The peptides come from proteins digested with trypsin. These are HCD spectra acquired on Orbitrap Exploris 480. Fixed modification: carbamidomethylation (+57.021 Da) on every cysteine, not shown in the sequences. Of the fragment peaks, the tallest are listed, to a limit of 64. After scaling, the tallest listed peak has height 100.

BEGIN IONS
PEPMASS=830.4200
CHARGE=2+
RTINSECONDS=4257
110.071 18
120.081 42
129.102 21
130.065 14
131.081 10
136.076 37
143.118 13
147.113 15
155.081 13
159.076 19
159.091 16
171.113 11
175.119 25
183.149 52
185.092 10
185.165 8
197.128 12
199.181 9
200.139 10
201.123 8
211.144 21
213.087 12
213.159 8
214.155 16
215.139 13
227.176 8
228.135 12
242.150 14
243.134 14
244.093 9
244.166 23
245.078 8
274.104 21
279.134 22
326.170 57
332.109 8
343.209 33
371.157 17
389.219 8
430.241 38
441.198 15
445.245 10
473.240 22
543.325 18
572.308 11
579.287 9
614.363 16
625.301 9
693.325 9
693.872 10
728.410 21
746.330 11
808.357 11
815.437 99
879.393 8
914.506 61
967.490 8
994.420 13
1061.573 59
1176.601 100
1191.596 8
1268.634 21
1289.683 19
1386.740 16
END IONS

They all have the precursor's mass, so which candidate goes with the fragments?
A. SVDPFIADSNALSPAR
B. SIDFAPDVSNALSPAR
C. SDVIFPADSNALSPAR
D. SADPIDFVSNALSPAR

D, i.e. SADPIDFVSNALSPAR. b and y ions matched: 7 for A, 10 for B, 7 for C and 17 for D.

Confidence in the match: confident, 99%
What each peak is: imm(F) 120.08; a(2) 131.08; b(2) 159.08; y(1) 175.12; int PI-CO 183.15; int SP 185.09; int LS 201.12; int PI 211.14; int DP 213.09; b(3) 274.10; int DPI 326.17; y(3) 343.21; b(4) 371.16; y(4) 430.24; int DPID 441.20; int PIDF 473.24; y(5) 543.33; int PIDFV 572.31; y(6) 614.36; y(13)++ 693.87; y(7) 728.41; b(7) 746.33; y(8) 815.44; y(9) 914.51; y(10) 1061.57; y(11) 1176.60; y(12) 1289.68; y(13) 1386.74